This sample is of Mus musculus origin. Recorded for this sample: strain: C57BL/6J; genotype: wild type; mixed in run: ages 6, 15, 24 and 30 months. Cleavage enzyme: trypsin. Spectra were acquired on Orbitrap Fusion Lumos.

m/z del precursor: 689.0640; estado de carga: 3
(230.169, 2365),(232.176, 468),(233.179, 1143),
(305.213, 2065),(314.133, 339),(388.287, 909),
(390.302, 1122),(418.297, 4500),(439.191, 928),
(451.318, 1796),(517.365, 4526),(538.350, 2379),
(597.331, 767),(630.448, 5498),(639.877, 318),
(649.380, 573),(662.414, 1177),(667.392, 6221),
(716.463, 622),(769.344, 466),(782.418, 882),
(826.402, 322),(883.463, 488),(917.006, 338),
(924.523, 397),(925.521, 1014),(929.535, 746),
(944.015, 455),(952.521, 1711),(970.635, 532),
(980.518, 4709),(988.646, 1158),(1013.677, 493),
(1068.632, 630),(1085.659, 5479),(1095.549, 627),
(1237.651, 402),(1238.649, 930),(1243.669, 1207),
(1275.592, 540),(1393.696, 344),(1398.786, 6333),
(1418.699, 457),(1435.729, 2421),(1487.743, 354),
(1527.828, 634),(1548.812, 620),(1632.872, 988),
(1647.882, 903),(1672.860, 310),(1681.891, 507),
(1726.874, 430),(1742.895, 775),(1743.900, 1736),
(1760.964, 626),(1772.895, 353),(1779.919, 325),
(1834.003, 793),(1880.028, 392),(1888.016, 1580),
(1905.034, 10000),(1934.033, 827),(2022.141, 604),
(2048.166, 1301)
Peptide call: [TMTpro]-LVIPSRDPTDESK[TMTpro] - secure, 99%
PTMs: a TMTpro tag on the N-terminus and a TMTpro tag on K13 | Chemical formula: C78[13C]14H155N19[15N]4O29 | Calculated monoisotopic mass: 2064.1712 Da | Precursor mass error: -0.5 ppm | Backbone bonds with an ion: 10 of 12 | From protein: Tensin-1 (Tns1, E9Q0S6) | Protein positions: 1721-1733 | Neutral mass: 2064.170 Da
Fragment annotation: 1398.786: b10; 667.392: y3; 630.448: b3; 1085.659: b7; 980.518: y6; 517.365: b2; 418.297: b1; 1435.729: y10; 538.350: y2; 305.213: intact tag; 451.318: y1; 390.302: a1; 1647.882: y12; 782.418: y4; 1527.828: b11; 1068.632: b7-17; 1095.549: y7; 1548.812: y11; 649.380: y3-18; 970.635: b6; 883.463: y5; 1418.699: y10-17; 314.133: DPT internal